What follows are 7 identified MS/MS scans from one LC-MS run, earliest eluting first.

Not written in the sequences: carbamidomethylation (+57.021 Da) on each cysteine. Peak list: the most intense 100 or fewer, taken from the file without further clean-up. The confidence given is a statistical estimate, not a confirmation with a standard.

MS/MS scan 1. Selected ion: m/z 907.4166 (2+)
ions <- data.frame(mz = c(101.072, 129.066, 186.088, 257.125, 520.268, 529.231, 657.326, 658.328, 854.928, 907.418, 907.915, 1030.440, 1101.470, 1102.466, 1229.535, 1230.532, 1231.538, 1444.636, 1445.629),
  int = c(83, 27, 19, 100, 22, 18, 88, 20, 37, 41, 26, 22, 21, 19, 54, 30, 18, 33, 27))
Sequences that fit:
- AGQLSQGAAEEDHGCRK (0.99)
PTMs: only the fixed ones; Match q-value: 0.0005; Protein's organism: Equus caballus; Stretches of unproven order: A1-G2, S5-Q6, G7-A8, E10-D12, G14-K17
Peak assignments:
257.125  b3
657.326  y5
101.072  a2
1229.535  y11
907.418  p^2+
1444.636  y13
1230.532  y11 isotope
1445.629  y13 isotope
129.066  b2
907.915  p^2+ isotope
520.268  y4
1030.440  y8
1101.470  y9
658.328  y5 isotope
186.088  internal GQ
1102.466  y9 isotope
1231.538  y11 2nd isotope

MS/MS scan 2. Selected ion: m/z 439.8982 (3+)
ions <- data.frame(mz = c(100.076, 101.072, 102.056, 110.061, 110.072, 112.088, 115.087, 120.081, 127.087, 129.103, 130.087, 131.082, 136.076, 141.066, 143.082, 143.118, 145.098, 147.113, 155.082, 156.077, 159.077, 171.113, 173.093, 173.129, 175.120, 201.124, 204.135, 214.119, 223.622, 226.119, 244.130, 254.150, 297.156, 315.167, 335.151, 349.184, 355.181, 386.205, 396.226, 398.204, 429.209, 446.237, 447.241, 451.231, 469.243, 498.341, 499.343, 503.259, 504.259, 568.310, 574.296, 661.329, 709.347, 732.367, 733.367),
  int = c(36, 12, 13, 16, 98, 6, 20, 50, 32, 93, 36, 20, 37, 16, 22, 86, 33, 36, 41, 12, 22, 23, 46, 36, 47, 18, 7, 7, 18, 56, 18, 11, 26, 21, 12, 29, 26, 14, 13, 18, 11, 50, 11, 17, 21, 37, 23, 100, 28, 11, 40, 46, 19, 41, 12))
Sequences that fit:
- ATAAATVASAGPSSR (0.99)
PTMs: none; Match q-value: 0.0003; Protein's organism: Equus caballus; Stretches of unproven order: A1-T2, T6-V7
Peak assignments:
503.259  y5
143.118  internal VA-CO
226.119  b3-H2O
446.237  y4
175.120  y1
661.329  y7
173.093  b2
155.082  b2-H2O
732.367  y8
574.296  y6
173.129  internal TV-CO
145.098  a2
349.184  y3
504.259  y5 isotope
297.156  b4-H2O
171.113  internal VA
143.082  internal AA
159.077  internal AS
469.243  b6-H2O
315.167  b4
131.082  internal AS-CO
115.087  internal AA-CO
223.622  y4^2+
244.130  b3
201.124  internal TV
141.066  internal AS-H2O
386.205  b5
733.367  y8 isotope
447.241  y4 isotope
429.209  y4-NH3
568.310  b7-H2O
214.119  internal AAA
112.088  imm. R-NH3

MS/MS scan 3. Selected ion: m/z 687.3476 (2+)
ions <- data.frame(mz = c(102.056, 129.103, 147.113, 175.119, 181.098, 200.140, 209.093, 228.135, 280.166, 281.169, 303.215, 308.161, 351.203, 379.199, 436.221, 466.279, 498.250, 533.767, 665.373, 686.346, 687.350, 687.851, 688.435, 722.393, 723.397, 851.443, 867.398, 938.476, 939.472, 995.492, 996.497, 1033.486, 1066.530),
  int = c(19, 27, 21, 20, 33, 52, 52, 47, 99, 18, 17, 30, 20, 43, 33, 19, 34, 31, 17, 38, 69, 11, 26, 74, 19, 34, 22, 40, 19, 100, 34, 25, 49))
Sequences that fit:
- [Gln->pyro-Glu]-QPVAGSEGAQYRK (0.99)
PTMs: cyclisation to pyroglutamate on the N-terminus; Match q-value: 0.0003; Protein's organism: Equus caballus; Stretches of unproven order: Q1-P2, A9-Q10
Peak assignments:
995.492  y9
280.166  a3
722.393  y6
687.350  p^2+
209.093  b2
1066.530  y10
228.135  internal VAG
379.199  b4
938.476  y8
498.250  y9^2+
996.497  y9 isotope
851.443  y7
436.221  b5
181.098  a2
533.767  y10^2+
308.161  b3
129.103  y1-H2O
147.113  y1
351.203  a4
939.472  y8 isotope
102.056  imm. E
466.279  y3
723.397  y6 isotope
281.169  a3 isotope
303.215  y2
665.373  y5
687.851  p^2+ isotope

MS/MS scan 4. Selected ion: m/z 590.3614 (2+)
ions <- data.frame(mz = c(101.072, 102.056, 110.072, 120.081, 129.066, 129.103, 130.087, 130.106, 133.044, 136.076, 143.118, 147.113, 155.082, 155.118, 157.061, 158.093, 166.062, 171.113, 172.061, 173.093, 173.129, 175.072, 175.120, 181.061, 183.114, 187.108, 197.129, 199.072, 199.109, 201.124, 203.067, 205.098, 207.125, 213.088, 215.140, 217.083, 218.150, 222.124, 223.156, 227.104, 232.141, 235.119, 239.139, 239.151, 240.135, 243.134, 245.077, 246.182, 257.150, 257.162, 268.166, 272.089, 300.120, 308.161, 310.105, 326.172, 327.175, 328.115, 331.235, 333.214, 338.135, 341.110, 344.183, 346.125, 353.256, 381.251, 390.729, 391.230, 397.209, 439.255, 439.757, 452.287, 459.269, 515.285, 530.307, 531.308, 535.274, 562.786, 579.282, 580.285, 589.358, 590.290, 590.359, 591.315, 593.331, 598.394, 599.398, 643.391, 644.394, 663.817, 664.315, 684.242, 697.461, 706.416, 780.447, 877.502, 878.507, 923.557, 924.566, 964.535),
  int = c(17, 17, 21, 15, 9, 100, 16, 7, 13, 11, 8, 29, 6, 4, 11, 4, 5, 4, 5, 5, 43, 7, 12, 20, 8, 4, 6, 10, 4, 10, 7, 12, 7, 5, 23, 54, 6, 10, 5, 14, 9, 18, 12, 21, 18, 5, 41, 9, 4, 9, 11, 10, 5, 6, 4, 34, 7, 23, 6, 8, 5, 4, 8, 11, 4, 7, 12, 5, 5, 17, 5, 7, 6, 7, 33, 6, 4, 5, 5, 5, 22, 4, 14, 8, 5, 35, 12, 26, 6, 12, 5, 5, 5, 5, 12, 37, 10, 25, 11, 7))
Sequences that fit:
- KQPEVPGLLAK (0.99)
PTMs: none; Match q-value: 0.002; Protein's organism: Equus caballus; Stretches of unproven order: K1-Q2, P3-E4, P6-L8
Peak assignments:
129.103  y1-H2O
598.394  y6
147.113  y1
923.557  y9
239.151  b2-H2O
240.135  b2-NH3
101.072  imm. Q
102.056  imm. E
130.087  y1-NH3
590.359  p^2+
599.398  y6 isotope
924.566  y9 isotope
201.124  y2-NH3
257.162  b2
130.106  y1-H2O isotope
331.235  y3
218.150  y2
697.461  y7
Likely co-fragmented peptide: DETVSDCSPHIANIGR, charge 3, m/z 590.94; its peaks: y1 175.120, y2 232.141, b2 245.077, b3 346.125, y4 459.269, y5 530.307, y6 643.391, y7 780.447, y8 877.502, y9 964.535

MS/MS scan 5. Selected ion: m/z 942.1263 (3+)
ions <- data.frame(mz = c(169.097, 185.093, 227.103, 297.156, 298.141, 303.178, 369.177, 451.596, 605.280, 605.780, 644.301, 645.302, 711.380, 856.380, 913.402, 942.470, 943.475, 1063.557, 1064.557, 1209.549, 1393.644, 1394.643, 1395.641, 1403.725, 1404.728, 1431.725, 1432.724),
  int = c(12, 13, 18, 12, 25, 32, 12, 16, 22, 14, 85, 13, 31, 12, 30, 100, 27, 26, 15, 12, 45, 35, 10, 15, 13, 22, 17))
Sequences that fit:
- RPAELGSPGPTPEAAPSPAQGPDPEDGAR (0.90)
PTMs: none; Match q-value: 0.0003; Protein's organism: Equus caballus; Stretches of unproven order: R1-S7, P8-T11, P12-A15, P16-S17, P18-Q20, P22-D23, P24-D26, G27-R29
Peak assignments:
644.301  y6
1393.644  y14
1394.643  y14 isotope
303.178  y3
711.380  b7
913.402  y9
1063.557  b11
298.141  internal PAE
1431.725  b15
605.280  y12^2+
227.103  internal PE
1432.724  b15 isotope
1403.725  a15
1064.557  b11 isotope
605.780  y12^2+ isotope
1404.728  a15 isotope
185.093  internal SP
645.302  y6 isotope
1209.549  y12
169.097  internal PA
856.380  y8
297.156  internal PAQ
369.177  internal PEAA
1395.641  y14 2nd isotope

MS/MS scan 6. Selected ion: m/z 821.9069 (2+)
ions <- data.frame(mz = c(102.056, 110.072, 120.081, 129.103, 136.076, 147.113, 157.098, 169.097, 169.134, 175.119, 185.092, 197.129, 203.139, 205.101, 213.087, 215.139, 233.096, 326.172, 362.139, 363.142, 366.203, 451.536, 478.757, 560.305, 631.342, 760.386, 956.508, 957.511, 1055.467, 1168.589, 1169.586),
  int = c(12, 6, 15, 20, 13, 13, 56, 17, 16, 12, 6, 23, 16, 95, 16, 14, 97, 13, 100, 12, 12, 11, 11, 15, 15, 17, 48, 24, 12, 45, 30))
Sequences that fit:
- TMEIPDPVEAGQEVK (0.99)
PTMs: none; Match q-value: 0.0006; Protein's organism: Equus caballus; Stretches of unproven order: T1-M2, P5-D6, P7-V8, G11-V14
Peak assignments:
362.139  b3
233.096  b2
205.101  a2
956.508  y9
1168.589  y11
1169.586  y11 isotope
957.511  y9 isotope
197.129  internal PV
129.103  y1-H2O
760.386  y7
213.087  internal PD
169.134  internal PV-CO
560.305  y5
631.342  y6
147.113  y1
326.172  internal IPD
363.142  b3 isotope
102.056  imm. E
478.757  y9^2+
185.092  internal PD-CO

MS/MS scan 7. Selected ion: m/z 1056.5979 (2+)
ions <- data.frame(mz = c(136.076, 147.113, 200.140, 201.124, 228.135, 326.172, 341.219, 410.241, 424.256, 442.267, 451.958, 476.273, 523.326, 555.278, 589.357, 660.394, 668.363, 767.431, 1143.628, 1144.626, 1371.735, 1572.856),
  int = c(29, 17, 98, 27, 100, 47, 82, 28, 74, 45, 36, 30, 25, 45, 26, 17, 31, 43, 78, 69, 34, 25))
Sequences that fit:
- NLLTVTVEVPVESAALVTEK (0.90)
PTMs: none; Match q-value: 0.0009; Protein's organism: Equus caballus; Stretches of unproven order: N1-L2, V5-V7, E8-V9, P10-A14, V17-E19
Peak assignments:
228.135  b2
200.140  a2
341.219  b3
1143.628  y11
424.256  b4-H2O
1144.626  y11 isotope
326.172  internal EVP
555.278  internal PVESAA
442.267  b4
1371.735  y13
476.273  y4
201.124  internal TV
589.357  y5
523.326  b5-H2O
147.113  y1
660.394  y6

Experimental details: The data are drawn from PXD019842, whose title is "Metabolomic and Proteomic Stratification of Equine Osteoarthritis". Material from Equus caballus was analysed. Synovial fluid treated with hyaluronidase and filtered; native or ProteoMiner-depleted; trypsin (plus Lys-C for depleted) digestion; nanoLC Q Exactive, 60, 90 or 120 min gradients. The sample: material: synovial fluid; extract: ProteoMiner depleted. The enzyme used for digestion was trypsin. Instrument of acquisition: Q Exactive.